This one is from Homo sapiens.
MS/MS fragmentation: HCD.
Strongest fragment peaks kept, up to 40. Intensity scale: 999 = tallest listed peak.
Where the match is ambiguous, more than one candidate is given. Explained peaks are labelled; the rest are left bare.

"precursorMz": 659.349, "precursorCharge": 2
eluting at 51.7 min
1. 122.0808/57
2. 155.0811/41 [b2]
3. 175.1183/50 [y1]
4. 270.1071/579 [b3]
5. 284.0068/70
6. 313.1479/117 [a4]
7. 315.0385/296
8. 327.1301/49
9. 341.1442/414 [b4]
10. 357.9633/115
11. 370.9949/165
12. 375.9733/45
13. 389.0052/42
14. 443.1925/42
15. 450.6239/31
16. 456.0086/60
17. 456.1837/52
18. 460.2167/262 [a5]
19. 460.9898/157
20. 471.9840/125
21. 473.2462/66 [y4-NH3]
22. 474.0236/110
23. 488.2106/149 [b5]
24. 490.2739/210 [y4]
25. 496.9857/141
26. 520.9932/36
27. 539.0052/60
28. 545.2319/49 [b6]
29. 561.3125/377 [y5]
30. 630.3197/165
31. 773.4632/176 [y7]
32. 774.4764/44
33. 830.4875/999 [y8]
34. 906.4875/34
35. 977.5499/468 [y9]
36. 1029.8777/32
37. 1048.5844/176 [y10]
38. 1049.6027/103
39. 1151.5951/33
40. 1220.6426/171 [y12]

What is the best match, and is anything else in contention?
PGDAFGIVAPFAR
Reliability: almost certain, 99%

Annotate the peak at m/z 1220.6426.
m/z 1220.6426 represents y12, namely the last 12 residues (GDAFGIVAPFAR), charge 1+.

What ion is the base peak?
Ion: y8. m/z: 830.4875. Corresponds to the last 8 residues (GIVAPFAR), charge 1+.

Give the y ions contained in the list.
y1, y4, y5, y7, y8, y9, y10 and y12.

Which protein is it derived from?
Dexamethasone-induced Ras-related protein 1 (RASD1, Q9Y272), residues 239 to 251.